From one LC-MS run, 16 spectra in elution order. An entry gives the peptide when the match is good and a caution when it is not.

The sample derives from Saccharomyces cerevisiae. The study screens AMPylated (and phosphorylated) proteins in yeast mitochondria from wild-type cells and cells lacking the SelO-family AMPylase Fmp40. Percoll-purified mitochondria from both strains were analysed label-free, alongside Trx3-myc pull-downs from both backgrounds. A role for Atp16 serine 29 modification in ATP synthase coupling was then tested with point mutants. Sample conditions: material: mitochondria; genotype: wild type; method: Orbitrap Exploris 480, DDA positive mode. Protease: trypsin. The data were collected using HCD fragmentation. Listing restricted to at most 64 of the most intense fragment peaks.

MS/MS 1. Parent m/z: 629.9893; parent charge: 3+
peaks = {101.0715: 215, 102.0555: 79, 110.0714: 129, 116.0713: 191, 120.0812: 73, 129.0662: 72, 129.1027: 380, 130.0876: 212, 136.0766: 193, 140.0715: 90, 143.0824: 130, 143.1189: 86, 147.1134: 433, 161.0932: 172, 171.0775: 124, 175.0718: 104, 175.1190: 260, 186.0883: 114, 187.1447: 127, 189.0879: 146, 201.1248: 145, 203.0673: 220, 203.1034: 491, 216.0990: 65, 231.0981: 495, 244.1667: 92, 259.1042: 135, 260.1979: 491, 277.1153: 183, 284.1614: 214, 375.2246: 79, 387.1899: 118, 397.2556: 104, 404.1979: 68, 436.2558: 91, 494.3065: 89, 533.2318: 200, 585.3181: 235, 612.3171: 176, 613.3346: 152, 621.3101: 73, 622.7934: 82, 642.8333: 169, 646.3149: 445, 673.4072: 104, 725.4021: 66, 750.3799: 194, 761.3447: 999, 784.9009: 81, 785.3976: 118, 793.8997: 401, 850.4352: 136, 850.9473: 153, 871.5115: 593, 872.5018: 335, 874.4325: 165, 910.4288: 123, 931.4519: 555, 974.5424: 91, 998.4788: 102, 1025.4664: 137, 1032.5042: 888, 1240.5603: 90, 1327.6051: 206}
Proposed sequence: STLSSQN[Deamidated]GNRPQLEDIK
Confidence in the match: confident, 98%
Close rivals: none in contention
Modifications: deamidation on N7
Elemental formula: C77H130N24O31
Share of listed intensity explained: 27%
Fragment matches: 101.0715 Q immonium, 102.0555 E immonium, 129.1027 y1-H2O, 130.0876 y1-NH3, 147.1134 y1, 161.0932 a2, 171.0775 b2-H2O, 189.0879 b2, 260.1979 y2, 284.1614 b3-H2O, 375.2246 y3, 585.3181 y10++, 642.8333 y11++, 750.3799 y13++, 793.8997 y14++, 850.4352 y15++

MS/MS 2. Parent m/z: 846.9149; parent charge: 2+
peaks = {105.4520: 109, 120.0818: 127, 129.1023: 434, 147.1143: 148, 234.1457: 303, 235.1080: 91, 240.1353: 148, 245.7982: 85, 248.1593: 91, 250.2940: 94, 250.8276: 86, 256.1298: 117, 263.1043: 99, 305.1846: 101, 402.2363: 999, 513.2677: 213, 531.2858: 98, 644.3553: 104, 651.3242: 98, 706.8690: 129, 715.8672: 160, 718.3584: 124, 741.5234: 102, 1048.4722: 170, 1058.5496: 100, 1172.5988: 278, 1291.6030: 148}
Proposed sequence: FDEKNDGEILEPASK via the M+1 peak
Confidence in the match: confident, 99%
Close rivals: none in contention
Modifications: none
Elemental formula: C73H114N18O28
Share of listed intensity explained: 74%
Fragment matches: 120.0818 F immonium, 129.1023 y1-H2O, 147.1143 y1, 234.1457 y2, 235.1080 a2, 256.1298 int. PAS, 263.1043 b2, 305.1846 y3, 402.2363 y4, 513.2677 y5-H2O, 531.2858 y5, 644.3553 y6, 706.8690 y13-NH3++, 1048.4722 b9, 1058.5496 y10, 1172.5988 y11

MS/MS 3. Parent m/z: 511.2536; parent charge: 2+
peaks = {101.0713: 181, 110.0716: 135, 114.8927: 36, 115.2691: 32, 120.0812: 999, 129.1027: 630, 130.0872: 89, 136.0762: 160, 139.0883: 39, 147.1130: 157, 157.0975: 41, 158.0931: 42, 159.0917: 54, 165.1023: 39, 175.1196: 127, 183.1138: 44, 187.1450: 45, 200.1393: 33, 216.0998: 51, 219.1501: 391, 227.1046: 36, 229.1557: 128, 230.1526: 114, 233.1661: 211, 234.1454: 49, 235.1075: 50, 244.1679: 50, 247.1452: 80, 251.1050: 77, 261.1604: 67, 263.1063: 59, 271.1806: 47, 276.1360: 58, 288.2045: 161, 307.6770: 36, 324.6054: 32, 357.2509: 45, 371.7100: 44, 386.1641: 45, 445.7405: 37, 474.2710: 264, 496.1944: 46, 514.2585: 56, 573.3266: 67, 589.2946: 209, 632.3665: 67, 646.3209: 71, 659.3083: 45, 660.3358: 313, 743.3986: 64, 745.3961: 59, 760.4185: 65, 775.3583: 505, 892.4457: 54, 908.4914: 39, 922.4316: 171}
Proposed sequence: VFDAN[Deamidated]GELR
Confidence in the match: confident, 99%
Close rivals: none in contention
Modifications: deamidation on N5
Elemental formula: C44H68N12O16
Share of listed intensity explained: 50%
Fragment matches: 120.0812 F immonium, 158.0931 y1-NH3, 175.1196 y1, 219.1501 a2, 235.1075 int. FD-CO, 247.1452 b2, 263.1063 int. FD, 271.1806 y2-NH3, 288.2045 y2, 474.2710 y4, 589.2946 y5, 660.3358 y6, 775.3583 y7, 922.4316 y8

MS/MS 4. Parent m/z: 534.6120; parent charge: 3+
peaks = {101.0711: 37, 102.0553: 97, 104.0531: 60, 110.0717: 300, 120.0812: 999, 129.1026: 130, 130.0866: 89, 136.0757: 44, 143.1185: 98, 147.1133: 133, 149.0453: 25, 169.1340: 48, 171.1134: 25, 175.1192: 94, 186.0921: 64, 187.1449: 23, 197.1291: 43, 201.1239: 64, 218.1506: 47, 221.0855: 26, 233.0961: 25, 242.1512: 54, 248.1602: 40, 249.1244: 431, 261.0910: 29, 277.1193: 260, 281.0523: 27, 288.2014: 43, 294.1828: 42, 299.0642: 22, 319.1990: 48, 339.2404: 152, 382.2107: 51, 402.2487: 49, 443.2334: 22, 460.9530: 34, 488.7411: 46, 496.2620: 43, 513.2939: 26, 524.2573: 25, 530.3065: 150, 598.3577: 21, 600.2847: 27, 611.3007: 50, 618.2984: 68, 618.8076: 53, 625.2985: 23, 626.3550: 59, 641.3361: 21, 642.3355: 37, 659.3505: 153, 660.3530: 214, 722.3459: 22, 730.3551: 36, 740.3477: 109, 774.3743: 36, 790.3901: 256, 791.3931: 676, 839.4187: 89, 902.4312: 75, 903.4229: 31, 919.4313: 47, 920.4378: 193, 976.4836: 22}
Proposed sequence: GIT[Dehydrated]ISTAHVEYETAK
Confidence in the match: likely, 80%
Close rivals: none in contention
Fragment matches: 102.0553 E immonium, 110.0717 H immonium, 129.1026 y1-H2O, 130.0866 y1-NH3, 136.0757 Y immonium, 143.1185 a2, 147.1133 y1, 171.1134 b2, 201.1239 y2-NH3, 218.1506 y2, 319.1990 y3, 382.2107 b8++, 488.7411 y8++, 496.2620 b10++, 524.2573 y9++, 598.3577 a7, 611.3007 y5, 618.2984 y11++, 626.3550 b7, 722.3459 y6-H2O, 740.3477 y6, 839.4187 y7, 976.4836 y8

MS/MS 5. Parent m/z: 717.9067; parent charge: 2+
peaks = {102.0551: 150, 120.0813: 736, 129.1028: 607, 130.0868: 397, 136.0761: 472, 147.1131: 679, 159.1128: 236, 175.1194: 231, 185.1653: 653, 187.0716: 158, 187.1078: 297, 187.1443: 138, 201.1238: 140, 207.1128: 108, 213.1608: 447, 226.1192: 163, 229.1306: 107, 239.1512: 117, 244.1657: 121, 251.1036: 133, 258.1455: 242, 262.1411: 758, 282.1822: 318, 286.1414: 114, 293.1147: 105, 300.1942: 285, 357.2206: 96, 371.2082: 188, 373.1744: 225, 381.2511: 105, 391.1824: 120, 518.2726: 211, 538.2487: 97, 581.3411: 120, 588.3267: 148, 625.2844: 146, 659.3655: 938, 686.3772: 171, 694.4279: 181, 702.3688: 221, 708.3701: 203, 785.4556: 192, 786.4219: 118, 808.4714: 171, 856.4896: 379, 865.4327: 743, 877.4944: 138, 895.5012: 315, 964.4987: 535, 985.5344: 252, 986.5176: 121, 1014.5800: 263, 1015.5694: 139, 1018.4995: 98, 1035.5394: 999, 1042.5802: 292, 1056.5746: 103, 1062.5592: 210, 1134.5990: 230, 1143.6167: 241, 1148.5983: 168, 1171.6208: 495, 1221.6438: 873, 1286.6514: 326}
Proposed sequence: VLSVAVYNHYLR via the M+1 peak
Confidence in the match: confident, 99%
Close rivals: none in contention
Modifications: none
Elemental formula: C67H104N18O17
Share of listed intensity explained: 36%
Fragment matches: 136.0761 Y immonium, 175.1194 y1, 185.1653 a2, 213.1608 b2, 258.1455 int. SVA, 282.1822 b3-H2O, 300.1942 b3, 381.2511 b4-H2O, 518.2726 y8++, 588.3267 y4, 702.3688 y5, 865.4327 y6, 964.4987 y7, 1035.5394 y8, 1134.5990 y9, 1221.6438 y10

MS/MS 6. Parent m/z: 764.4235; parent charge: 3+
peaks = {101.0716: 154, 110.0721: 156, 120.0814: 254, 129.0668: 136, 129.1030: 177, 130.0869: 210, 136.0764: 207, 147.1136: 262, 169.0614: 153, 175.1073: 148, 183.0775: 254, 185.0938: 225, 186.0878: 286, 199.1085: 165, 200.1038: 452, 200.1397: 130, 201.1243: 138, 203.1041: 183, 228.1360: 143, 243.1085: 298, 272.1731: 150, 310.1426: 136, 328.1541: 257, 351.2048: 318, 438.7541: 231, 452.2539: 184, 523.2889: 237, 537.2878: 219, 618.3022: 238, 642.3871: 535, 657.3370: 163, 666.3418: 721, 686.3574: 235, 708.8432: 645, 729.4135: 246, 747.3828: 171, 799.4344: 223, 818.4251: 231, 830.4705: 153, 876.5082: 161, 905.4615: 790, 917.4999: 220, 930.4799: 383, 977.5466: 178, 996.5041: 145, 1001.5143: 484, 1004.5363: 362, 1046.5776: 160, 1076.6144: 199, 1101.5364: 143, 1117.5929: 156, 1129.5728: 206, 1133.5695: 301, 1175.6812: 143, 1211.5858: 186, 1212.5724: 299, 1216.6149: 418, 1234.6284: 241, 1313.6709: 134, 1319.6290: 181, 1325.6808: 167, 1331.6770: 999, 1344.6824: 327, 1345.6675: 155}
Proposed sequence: LSPPRPLSEVVAQSTSPPTSLK
Confidence in the match: probable, 90%
Close rivals: none in contention
Modifications: none
Elemental formula: C101H171N27O33
Share of listed intensity explained: 17%
Fragment matches: 101.0716 Q immonium, 129.1030 y1-H2O, 130.0869 y1-NH3, 147.1136 y1, 201.1243 b2, 523.2889 y10++, 642.3871 y6, 729.4135 y7, 830.4705 y8, 917.4999 y9, 977.5466 b9, 1076.6144 b10, 1175.6812 b11

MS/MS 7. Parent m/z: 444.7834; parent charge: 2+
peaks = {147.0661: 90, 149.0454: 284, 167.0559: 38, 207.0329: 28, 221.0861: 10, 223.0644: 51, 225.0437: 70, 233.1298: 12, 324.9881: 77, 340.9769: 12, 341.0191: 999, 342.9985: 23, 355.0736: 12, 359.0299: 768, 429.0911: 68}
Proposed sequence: PYLIALAK
Confidence in the match: unlikely, 35%
Close rivals: none in contention
Fragment matches: 233.1298 a2

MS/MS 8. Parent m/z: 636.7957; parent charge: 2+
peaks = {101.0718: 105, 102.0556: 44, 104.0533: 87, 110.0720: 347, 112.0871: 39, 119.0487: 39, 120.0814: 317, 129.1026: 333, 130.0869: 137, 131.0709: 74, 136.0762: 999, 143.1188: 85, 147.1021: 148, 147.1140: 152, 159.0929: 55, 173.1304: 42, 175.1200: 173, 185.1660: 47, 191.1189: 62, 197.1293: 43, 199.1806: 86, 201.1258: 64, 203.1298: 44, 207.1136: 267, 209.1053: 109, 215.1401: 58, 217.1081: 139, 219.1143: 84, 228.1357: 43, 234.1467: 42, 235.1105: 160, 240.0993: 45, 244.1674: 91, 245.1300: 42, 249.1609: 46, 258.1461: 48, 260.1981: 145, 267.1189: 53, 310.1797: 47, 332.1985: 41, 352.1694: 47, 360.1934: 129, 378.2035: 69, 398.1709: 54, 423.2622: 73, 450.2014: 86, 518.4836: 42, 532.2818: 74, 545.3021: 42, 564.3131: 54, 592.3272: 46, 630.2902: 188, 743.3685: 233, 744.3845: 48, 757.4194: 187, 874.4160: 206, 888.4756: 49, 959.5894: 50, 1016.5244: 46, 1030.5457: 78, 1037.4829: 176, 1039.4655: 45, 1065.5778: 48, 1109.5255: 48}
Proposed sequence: YAYMLYYER via the M+1 peak
Confidence in the match: confident, 99%
Close rivals: none in contention
Modifications: none
Elemental formula: C61H82N12O16S
Share of listed intensity explained: 38%
Fragment matches: 102.0556 E immonium, 104.0533 M immonium, 112.0871 R-NH3 immonium, 136.0762 Y immonium, 175.1200 y1, 207.1136 a2, 235.1105 b2, 398.1709 b3, 450.2014 y3-NH3, 630.2902 y4, 743.3685 y5, 874.4160 y6, 1037.4829 y7

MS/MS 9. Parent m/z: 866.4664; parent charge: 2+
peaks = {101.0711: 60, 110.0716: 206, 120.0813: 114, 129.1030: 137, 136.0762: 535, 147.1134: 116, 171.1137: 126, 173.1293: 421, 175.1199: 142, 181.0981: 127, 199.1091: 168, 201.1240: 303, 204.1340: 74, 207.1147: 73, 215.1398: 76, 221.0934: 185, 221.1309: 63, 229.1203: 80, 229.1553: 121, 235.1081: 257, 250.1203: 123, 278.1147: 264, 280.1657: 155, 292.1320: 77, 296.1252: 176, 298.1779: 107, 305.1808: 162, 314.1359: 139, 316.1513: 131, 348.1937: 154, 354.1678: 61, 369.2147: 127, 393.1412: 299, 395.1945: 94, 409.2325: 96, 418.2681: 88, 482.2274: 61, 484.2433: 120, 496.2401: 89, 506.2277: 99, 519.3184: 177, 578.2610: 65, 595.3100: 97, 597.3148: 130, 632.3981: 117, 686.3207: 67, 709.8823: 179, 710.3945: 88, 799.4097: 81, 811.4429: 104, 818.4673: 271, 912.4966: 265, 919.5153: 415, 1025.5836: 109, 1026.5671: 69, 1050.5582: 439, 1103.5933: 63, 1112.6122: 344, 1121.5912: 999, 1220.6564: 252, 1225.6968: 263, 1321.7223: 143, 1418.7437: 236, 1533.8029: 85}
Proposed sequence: NYDILSLTTISTPHR via the M+1 peak
Confidence in the match: confident, 99%
Close rivals: none in contention
Modifications: none
Elemental formula: C76H123N21O25
Share of listed intensity explained: 28%
Fragment matches: 110.0716 H immonium, 136.0762 Y immonium, 175.1199 y1, 250.1203 a2, 278.1147 b2, 393.1412 b3, 409.2325 y3, 506.2277 b4, 597.3148 y5, 710.3945 y6, 811.4429 y7, 912.4966 y8, 1025.5836 y9, 1112.6122 y10, 1225.6968 y11

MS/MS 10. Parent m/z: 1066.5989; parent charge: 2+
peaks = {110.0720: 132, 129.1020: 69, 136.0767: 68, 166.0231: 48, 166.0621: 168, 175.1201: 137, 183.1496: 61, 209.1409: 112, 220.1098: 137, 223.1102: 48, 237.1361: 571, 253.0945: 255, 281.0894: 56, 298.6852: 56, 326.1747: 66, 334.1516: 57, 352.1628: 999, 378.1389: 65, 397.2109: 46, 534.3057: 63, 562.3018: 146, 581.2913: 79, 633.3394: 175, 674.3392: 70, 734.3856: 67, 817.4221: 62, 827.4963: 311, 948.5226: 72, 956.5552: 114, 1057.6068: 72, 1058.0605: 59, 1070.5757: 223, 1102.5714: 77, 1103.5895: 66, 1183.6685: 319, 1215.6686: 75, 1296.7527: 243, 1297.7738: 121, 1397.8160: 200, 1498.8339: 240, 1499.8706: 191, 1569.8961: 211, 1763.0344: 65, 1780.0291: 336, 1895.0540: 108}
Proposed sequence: VHDPIATTILNEPTVIIER via the M+1 peak
Confidence in the match: confident, 99%
Close rivals: none in contention
Modifications: none
Elemental formula: C95H159N25O30
Share of listed intensity explained: 76%
Fragment matches: 110.0720 H immonium, 175.1201 y1, 209.1409 a2, 237.1361 b2, 253.0945 int. HD, 326.1747 int. DPI, 334.1516 b3-H2O, 352.1628 b3, 397.2109 int. DPIA, 534.3057 a5, 562.3018 b5, 633.3394 b6, 734.3856 b7, 817.4221 b8-H2O, 827.4963 y7, 948.5226 b9, 956.5552 y8, 1070.5757 y9, 1183.6685 y10, 1296.7527 y11, 1397.8160 y12, 1498.8339 y13, 1569.8961 y14, 1780.0291 y16, 1895.0540 y17

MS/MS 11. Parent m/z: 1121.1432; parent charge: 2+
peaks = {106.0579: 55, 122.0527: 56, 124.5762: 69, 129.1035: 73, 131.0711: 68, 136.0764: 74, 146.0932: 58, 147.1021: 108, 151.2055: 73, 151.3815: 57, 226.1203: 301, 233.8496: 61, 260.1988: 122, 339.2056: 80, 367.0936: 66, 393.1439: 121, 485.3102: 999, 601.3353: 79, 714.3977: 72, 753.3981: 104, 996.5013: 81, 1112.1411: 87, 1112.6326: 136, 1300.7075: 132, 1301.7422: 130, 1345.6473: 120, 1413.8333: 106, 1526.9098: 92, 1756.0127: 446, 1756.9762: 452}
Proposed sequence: RILPEIASTYGVLLNDPQLK via the M+1 peak
Confidence in the match: likely, 70%
Close rivals: RILPEIASTYGVLLN[Deamidated]DPQLK (unlikely, 15%)
Deamidation and a 13C precursor both add about 1 Da.
Fragment matches (top candidate): 129.1035 y1-H2O, 136.0764 Y immonium, 260.1988 y2, 339.2056 int. PQL, 485.3102 y4, 601.3353 b11++, 1112.1411 precursor-NH3++, 1413.8333 b13, 1526.9098 b14

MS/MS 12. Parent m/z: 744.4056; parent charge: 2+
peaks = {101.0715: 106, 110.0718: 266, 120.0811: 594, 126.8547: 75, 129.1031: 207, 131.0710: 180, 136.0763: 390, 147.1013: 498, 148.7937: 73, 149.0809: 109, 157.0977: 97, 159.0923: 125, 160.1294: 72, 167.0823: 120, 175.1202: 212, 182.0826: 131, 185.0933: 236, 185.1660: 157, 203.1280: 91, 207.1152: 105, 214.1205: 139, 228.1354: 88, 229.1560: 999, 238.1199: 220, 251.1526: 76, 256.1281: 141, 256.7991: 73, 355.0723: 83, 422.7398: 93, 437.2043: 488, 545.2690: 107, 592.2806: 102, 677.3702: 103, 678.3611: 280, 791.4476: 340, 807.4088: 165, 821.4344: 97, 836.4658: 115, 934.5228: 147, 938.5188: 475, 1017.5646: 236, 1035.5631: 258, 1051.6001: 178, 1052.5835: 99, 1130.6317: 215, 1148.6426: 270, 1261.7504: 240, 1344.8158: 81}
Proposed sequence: HLGVAAEIFIPSAY
Confidence in the match: confident, 99%
Close rivals: none in contention
Modifications: none
Elemental formula: C71H106N16O19
Share of listed intensity explained: 39%
Fragment matches: 110.0718 H immonium, 120.0811 F immonium, 136.0763 Y immonium, 182.0826 y1, 228.1354 int. GVA, 251.1526 b2, 437.2043 y4, 678.3611 b7, 791.4476 b8, 938.5188 b9, 1051.6001 b10, 1130.6317 b11-H2O, 1148.6426 b11

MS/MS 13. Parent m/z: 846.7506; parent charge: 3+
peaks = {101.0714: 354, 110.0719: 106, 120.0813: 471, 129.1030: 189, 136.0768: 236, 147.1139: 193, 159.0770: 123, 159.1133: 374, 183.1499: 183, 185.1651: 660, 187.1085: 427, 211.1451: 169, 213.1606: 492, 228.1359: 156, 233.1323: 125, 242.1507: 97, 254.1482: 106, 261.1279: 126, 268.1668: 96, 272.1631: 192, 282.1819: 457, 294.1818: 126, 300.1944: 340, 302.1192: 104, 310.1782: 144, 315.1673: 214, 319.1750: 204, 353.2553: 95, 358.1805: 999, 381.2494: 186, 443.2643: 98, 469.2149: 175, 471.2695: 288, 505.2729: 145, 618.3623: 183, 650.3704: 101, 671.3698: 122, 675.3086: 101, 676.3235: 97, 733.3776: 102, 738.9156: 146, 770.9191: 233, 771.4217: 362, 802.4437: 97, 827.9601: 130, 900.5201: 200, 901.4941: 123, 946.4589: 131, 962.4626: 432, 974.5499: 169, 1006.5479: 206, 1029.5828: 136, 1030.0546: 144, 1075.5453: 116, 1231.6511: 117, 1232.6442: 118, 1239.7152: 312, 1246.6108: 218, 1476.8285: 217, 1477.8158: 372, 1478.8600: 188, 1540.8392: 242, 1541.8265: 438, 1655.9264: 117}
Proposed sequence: SALFANDNLFAQGNIDNDLSVSGR
Confidence in the match: probable, 90%
Close rivals: none in contention
Modifications: none
Elemental formula: C108H168N32O39
Share of listed intensity explained: 20%
Fragment matches: 101.0714 Q immonium, 120.0813 F immonium, 159.0770 b2, 254.1482 b3-H2O, 272.1631 b3, 319.1750 y3, 505.2729 y5, 618.3623 y6, 733.3776 y7, 946.4589 b9, 962.4626 y9, 1075.5453 y10, 1246.6108 y12

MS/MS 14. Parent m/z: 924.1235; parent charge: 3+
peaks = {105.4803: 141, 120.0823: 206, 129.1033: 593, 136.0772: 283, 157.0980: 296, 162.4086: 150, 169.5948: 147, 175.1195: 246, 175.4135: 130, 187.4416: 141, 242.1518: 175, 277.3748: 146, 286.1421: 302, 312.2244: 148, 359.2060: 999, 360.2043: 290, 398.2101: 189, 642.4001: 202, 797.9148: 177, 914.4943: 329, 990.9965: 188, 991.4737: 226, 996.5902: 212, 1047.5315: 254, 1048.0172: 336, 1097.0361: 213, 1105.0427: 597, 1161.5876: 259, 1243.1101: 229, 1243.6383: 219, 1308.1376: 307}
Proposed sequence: GVEYLDLEEEQLSSLEGSQGLIPSR, carrying a sodium ion in place of a proton (+21.982 Da) at an undetermined site
Confidence in the match: possible, 40%
Close rivals: none in contention
Fragment matches: 129.1033 a2, 136.0772 Y immonium, 157.0980 b2, 175.1195 y1, 242.1518 int. QL, 286.1421 b3, 359.2060 y3, 642.4001 y6, 990.9965 y18++, 1047.5315 y19++, 1105.0427 y20++, 1161.5876 y21++, 1243.1101 y22++

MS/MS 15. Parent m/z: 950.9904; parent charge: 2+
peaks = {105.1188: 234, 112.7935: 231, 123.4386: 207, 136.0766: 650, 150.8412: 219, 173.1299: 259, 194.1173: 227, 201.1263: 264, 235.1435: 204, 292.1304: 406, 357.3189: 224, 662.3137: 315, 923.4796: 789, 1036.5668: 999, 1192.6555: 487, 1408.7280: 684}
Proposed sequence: TVYQSEGVLGFFSGVGPR via the M+1 peak
Confidence in the match: probable, 90%
Close rivals: none in contention
Modifications: none
Elemental formula: C87H130N22O26
Share of listed intensity explained: 71%
Fragment matches: 136.0766 Y immonium, 173.1299 a2, 201.1263 b2, 292.1304 int. YQ, 923.4796 y9, 1036.5668 y10, 1192.6555 y12, 1408.7280 y14

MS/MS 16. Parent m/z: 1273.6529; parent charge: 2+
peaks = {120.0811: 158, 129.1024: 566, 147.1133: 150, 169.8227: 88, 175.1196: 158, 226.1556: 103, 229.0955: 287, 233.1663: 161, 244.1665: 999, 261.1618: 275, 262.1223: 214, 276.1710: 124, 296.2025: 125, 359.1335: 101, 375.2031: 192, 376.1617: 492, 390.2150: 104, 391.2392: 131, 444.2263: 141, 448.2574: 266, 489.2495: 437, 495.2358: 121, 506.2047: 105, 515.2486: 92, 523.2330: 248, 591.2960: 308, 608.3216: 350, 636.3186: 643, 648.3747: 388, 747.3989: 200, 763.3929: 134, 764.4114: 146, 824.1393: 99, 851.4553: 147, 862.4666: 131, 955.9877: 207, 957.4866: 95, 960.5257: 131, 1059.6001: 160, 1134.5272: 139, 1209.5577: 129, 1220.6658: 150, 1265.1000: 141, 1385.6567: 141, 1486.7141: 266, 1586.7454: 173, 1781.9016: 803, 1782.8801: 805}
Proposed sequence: IFNNFKPVVTTMENFDSLGFPK via the M+1 peak
Confidence in the match: confident, 98%
Close rivals: none in contention
Modifications: none
Elemental formula: C119H177N27O33S
Share of listed intensity explained: 76%
Fragment matches: 120.0811 F immonium, 129.1024 y1-H2O, 147.1133 y1, 226.1556 y2-H2O, 229.0955 int. NN, 233.1663 a2, 244.1665 y2, 261.1618 b2, 262.1223 int. FN, 276.1710 int. FK, 375.2031 b3, 376.1617 int. FNN, 390.2150 int. NFK, 391.2392 y3, 448.2574 y4, 489.2495 b4, 523.2330 int. FNNF, 608.3216 a5, 636.3186 b5, 648.3747 y6, 763.3929 y7, 764.4114 b6, 960.5257 b8, 1059.6001 b9, 1385.6567 y12, 1486.7141 y13, 1781.9016 y16, 1782.8801 b15